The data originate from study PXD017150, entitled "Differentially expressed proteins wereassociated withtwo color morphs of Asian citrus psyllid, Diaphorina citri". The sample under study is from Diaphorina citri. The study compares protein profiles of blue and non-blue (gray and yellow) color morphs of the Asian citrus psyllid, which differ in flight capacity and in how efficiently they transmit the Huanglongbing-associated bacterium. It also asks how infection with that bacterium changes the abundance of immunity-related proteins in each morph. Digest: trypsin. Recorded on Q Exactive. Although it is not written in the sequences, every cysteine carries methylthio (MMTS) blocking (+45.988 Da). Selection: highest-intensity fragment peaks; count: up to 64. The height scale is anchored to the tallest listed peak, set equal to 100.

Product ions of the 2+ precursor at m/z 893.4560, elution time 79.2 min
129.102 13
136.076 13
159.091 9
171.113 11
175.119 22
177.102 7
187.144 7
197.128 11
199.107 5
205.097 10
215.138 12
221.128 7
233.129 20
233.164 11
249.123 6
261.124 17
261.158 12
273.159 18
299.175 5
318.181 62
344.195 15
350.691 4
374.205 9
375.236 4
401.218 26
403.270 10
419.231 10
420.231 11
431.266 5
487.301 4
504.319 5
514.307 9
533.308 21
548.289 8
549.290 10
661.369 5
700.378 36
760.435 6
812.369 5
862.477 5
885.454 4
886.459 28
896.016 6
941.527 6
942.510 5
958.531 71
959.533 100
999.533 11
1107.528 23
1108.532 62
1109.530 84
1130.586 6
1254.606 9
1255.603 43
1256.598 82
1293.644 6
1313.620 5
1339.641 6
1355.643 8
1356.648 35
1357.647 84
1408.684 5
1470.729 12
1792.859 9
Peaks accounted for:
ion	m/z
y1 +R	175.119
y3 +TV	375.236
y5 +GT	533.308
y7 +NL	760.435
y9 +PT	958.531
y10 +C	1107.528
y11 +F	1254.606
y12 +T	1355.643
b2 +LG	171.113
b3 +F	318.181
b4 +L	431.266
b5-H2O	514.307
b6-H2O	661.369
a4	403.270
int. GFLT	419.231
Match: LGFLTFCPTNLGTTVR (almost certain, 99%)
Modifications: only the fixed ones
Molecular formula: C80H128N20O22S2
Monoisotopic mass: 1784.8953 Da
Precursor error: +1.2 ppm
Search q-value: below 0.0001
From protein: arginine kinase (LOC103508767, A0A3Q0J1H2)
Residues: 295-310
Organism: Diaphorina citri
Neutral mass: 1784.897 Da
Order not fixed by the main ion series: L1-G2, P8-T9, N10-L11, G12-T13, T14-V15